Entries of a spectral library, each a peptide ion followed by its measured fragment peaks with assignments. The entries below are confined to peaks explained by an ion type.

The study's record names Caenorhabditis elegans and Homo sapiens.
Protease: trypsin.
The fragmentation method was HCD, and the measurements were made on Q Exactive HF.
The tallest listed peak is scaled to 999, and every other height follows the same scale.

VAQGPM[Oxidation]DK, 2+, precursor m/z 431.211
70.0659 90 immonium P
72.0815 999 immonium V
84.0451 132 immonium Q-NH3
84.0814 196 immonium K-NH3
101.0714 388 immonium Q
129.1026 268 y1-H2O+
130.0865 165 y1-NH3+
143.1181 545 a2+
147.1129 323 y1+
171.1129 328 b2+
262.1433 98 y2+
273.1186 122 y5-H2O++
337.1523 205 y6-H2O++
356.1943 42 b4+
360.1219 47 internal PM[Oxidation]D
442.2266 58 y4-CH4SO+
499.2509 159 y5-CH4SO+
506.2301 114 y4+
563.2493 257 y5+
673.2969 41 y6-H2O+
674.2797 124 y6-NH3+
691.3056 61 y6+
698.3458 97 y7-CH4SO+
762.3461 105 y7+
Posterior probability: 85%
Other contenders: VAQGP[Oxidation]MDK - 10%

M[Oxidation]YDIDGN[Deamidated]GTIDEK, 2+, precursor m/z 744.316
104.0535 503 immonium M
129.1025 727 y1-H2O+
130.0868 264 y1-NH3+
136.0761 693 immonium Y
147.1127 576 y1+
258.1459 377 y2-H2O+
276.1556 371 y2+
283.1107 999 a2+
311.1057 546 b2+
391.1839 343 y3+
426.1323 667 b3+
662.3340 288 y6+
834.3836 503 y8+
949.4125 396 y9+
1062.5066 248 y10+
1177.5260 374 y11+
Posterior probability: 95%

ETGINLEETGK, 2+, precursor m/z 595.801
84.0450 86 immonium E-H2O
84.0816 209 immonium K-NH3
86.0971 999 immonium L/I
102.0551 152 a1+
129.1025 361 y1-H2O+
130.0863 120 y1-NH3+
147.1127 350 y1+
186.1236 97 y2-H2O+
203.1027 97 a2+
204.1342 161 y2+
213.0864 166 b2-H2O+
305.1837 190 y3+
434.2220 108 y4+
563.2678 198 y5+
676.3564 144 y6+
790.3948 294 y7+
Posterior probability: 99%